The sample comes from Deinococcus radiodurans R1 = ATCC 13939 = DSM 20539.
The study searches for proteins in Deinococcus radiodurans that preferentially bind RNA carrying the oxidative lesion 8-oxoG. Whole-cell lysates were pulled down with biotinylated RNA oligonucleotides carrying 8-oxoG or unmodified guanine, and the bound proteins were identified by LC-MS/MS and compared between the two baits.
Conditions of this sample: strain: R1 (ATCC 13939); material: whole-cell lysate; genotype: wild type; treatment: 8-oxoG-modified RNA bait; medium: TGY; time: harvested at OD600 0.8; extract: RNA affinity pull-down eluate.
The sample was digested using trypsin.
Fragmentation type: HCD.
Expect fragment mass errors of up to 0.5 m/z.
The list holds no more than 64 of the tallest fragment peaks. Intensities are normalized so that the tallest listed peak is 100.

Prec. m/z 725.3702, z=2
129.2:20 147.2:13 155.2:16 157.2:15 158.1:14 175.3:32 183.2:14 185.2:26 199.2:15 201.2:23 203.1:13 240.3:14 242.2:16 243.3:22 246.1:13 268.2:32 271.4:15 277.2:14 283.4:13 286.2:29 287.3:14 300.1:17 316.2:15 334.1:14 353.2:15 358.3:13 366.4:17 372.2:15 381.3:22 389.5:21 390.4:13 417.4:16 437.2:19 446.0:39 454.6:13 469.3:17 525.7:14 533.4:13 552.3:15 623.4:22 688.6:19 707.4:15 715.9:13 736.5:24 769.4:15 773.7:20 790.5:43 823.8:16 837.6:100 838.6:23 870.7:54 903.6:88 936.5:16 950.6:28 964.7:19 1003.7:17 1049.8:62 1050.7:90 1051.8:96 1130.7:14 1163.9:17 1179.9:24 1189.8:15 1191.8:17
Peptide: VGNQTLTLADFDR 99%
Elemental formula: C62H100N18O22
Calculated monoisotopic mass: 1448.7260 Da
Precursor mass error: -0.1 ppm
From protein: Peptidyl-prolyl cis-trans isomerase C (DR_1063, Q9RVG6)
Residues: 59-71
Neutral mass: 1448.726 Da
Residues the ladder does not order: V1-G2, F11-D12
Assignments: 129.2 a2; 157.2 b2; 175.3 y1; 243.3 a3; 271.4 b3; 381.3 b4-H2O; 437.2 y3; 552.3 y4; 623.4 y5; 736.5 y6; 837.6 y7; 838.6 y7 iso1; 950.6 y8; 1051.8 y9; 1179.9 y10